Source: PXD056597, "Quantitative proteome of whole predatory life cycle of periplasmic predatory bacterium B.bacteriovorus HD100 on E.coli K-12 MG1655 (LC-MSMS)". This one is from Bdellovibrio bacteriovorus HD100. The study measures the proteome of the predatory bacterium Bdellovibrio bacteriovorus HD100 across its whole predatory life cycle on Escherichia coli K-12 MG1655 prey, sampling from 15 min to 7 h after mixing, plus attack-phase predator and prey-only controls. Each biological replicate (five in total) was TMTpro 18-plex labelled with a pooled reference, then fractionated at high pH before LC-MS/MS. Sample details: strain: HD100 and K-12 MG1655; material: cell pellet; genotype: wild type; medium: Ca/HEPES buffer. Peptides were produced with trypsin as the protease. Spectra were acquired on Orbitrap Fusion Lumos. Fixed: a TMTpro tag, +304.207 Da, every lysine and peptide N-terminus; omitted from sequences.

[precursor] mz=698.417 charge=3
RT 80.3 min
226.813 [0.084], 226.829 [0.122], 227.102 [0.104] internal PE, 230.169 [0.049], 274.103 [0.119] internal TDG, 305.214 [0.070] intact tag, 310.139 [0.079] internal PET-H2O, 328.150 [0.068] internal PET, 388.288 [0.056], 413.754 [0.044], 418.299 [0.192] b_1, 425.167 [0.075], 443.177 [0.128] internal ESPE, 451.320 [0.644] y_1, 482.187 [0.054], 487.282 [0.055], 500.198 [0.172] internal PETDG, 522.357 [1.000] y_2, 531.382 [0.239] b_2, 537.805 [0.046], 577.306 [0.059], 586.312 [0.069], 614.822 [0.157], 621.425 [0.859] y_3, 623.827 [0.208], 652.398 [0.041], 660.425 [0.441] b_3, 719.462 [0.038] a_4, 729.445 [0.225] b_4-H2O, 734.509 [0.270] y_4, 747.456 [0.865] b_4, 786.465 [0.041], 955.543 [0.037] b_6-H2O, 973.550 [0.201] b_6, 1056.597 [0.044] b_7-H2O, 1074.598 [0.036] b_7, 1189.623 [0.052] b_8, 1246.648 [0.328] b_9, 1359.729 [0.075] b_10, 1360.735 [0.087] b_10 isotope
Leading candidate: LIESPETDGLIVAK
Assignment confidence: 99%
Modified residues: only the fixed ones
Formula: C82[13C]14H163N17[15N]4O29
Calculated monoisotopic mass: 2092.2277 Da
Protein match: Hydroxymethylbilane synthase (hemC, Q6MHU0)
Protein's organism: Bdellovibrio bacteriovorus
Precursor neutral mass: 2092.229 Da